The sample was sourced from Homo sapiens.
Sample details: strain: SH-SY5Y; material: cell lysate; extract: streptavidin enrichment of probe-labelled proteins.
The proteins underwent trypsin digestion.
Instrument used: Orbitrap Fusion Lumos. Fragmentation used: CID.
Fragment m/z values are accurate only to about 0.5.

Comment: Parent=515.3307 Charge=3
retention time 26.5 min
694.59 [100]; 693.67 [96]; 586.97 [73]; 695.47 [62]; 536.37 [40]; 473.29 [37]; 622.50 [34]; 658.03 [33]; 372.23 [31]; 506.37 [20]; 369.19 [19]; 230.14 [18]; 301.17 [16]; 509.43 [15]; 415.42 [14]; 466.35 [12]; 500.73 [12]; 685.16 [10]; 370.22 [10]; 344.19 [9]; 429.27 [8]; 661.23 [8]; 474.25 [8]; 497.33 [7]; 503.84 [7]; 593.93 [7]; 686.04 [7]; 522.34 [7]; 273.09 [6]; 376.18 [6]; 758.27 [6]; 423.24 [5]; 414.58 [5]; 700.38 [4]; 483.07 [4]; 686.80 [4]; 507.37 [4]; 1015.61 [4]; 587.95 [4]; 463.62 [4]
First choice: [TMT6plex]-AAPGSTK[TMT6plex]PK[TMT6plex]
Chance of being right: 99%
Mods: a TMT 6/10/11-plex tag on the N-terminus, a TMT 6/10/11-plex tag on K7 and a TMT 6/10/11-plex tag on K9
Elemental formula: C61[13C]12H125N14[15N]3O18
Monoisotopic mass: 1542.9702 Da
Matched intensity: 40%
Backbone bonds with an ion: 5 of 8
From protein: Splicing factor, arginine/serine-rich 19 (SCAF1, Q9H7N4)
Position in protein: 890-898
Marked peaks: 586.97 -> y7++ | 536.37 -> b7++ | 473.29 -> y2 | 622.50 -> y8++ | 372.23 -> b2 | 301.17 -> b1 | 509.43 -> precursor-H2O+++ | 415.42 -> y8+++ | 466.35 -> y4++ | 500.73 -> y5-H2O++ | 344.19 -> a2 | 474.25 -> y2 13C | 273.09 -> a1 | 376.18 -> y1